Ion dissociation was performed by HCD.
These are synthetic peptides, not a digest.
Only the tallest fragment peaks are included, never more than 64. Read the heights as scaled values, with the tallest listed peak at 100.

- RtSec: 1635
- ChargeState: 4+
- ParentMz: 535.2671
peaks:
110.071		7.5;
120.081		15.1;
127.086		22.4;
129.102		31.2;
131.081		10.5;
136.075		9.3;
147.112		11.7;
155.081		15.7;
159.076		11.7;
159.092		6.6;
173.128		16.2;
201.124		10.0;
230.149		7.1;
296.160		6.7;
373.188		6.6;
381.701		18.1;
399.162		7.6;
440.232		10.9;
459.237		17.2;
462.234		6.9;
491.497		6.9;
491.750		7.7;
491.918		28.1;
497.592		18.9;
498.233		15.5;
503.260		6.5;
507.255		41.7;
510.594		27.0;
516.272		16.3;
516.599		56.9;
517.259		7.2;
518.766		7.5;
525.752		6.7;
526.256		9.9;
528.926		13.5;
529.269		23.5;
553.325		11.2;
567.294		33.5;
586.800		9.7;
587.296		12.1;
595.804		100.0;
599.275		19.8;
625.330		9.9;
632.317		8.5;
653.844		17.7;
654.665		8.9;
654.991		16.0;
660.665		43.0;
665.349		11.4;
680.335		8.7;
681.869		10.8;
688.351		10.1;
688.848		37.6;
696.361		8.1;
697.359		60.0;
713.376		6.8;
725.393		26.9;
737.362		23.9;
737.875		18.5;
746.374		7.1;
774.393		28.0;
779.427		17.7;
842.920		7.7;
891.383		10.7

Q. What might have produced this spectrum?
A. {"GTPPTPNPWGPEQPQNRHK": "99%"}

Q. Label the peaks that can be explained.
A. 110.071 = imm. H, 129.102 = y1-H2O, 131.081 = a2, 147.112 = y1, 159.076 = b2, 159.092 = imm. W, 296.160 = int. TPP, 381.701 = y6-NH3 2+, 491.918 = y12 3+, 507.255 = int. PPTPN, 518.766 = y8 2+, 567.294 = y9 2+, 586.800 = y10-H2O 2+, 587.296 = y10-NH3 2+, 595.804 = y10 2+, 660.665 = y17 3+, 665.349 = y5-NH3, 680.335 = y11-NH3 2+, 688.848 = y11 2+, 779.427 = y6, 842.920 = y14 2+